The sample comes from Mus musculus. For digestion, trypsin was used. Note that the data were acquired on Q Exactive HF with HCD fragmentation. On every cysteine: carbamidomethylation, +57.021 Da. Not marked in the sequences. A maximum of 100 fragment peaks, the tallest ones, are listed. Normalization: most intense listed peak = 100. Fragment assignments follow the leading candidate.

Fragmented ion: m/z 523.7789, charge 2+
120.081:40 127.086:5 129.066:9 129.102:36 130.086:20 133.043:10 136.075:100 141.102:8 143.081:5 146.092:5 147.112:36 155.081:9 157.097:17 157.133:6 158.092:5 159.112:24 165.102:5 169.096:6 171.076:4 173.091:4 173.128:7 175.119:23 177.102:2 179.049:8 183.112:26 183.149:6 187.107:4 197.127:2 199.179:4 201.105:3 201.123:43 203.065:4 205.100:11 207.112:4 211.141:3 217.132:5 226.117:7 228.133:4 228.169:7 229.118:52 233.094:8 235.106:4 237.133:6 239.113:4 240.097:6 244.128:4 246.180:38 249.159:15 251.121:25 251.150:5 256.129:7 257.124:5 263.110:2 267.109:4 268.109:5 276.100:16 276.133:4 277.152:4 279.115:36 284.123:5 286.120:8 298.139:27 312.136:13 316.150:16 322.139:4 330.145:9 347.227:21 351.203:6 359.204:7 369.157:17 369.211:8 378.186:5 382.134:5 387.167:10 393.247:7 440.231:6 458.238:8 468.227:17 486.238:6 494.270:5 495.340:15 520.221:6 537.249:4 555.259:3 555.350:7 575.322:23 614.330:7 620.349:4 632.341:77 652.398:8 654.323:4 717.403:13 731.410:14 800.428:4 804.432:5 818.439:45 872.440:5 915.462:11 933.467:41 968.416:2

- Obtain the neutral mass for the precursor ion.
  Neutral mass: 1045.543 Da; formula: (m/z − 1.00728) × 2.

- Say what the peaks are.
  y1 +K (147.112); y2 +V (246.180); y3 +T (347.227); y5 +PM (575.322); y6 +G (632.341); y7 +V (731.410); y8 +S (818.439); y9 +D (933.467); b2 +ID (229.118); b3 +S (316.150); y1-H2O (129.102); y1-NH3 (130.086); y2-H2O (228.169); y6-H2O (614.330); y8-H2O (800.428); y9-H2O (915.462); b3-H2O (298.139); a2 (201.123); SVG-H2O internal (226.117); SVG internal (244.128); GPM internal (286.120); PMT-H2O internal (312.136); PMT internal (330.145); GPMT internal (387.167)

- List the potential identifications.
  IDSVGPMTVK (prob. 0.99)

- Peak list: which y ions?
  y1, y2, y3, y5, y6, y7, y8 and y9.

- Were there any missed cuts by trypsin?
  No missed sites.

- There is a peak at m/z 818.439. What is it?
  The signal at m/z 818.439 is annotated y8: the last 8 residues (SVGPMTVK), charge 1+.